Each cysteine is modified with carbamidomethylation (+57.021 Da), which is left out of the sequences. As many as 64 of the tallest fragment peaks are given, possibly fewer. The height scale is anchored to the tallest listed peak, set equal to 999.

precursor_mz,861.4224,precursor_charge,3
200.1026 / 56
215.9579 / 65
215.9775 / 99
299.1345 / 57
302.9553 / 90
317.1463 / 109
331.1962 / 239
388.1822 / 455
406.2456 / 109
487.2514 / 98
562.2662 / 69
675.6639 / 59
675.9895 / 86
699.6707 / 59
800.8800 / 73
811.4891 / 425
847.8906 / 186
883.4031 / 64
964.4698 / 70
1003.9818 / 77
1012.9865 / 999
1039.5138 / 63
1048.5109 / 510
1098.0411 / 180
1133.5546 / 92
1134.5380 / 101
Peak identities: 200.1026 is int. QA | 299.1345 is b3-H2O | 317.1463 is b3 | 331.1962 is y3 | 388.1822 is b4 | 487.2514 is b5 | 800.8800 is y16++ | 964.4698 is y20++ | 1003.9818 is y21-H2O++ | 1012.9865 is y21++ | 1039.5138 is y22-H2O++ | 1048.5109 is y22++ | 1098.0411 is y23++ | 1133.5546 is y24++
Proposed peptide: STQAVAPGQAAHSGQTAHSGQAAHPSK (very likely, 90%)
Modified residues: none
Elemental formula: C106H168N38O38
Calculated monoisotopic mass: 2581.2382 Da
Precursor mass error: +2.8 ppm
Share of listed intensity explained: 69%
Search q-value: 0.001
Protein: Reductase flavoprotein subunit (FRAAL3038, Q0RLC3)
Measured neutral mass: 2581.245 Da
Residues whose order the peaks leave open: S1-Q3, G8-A11, H12-H24, P25-K27

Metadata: Organism of origin: Frankia alni ACN14a. Conditions of this sample: strain: ACN14a. Proteins were proteolysed with trypsin. The data come from Q Exactive.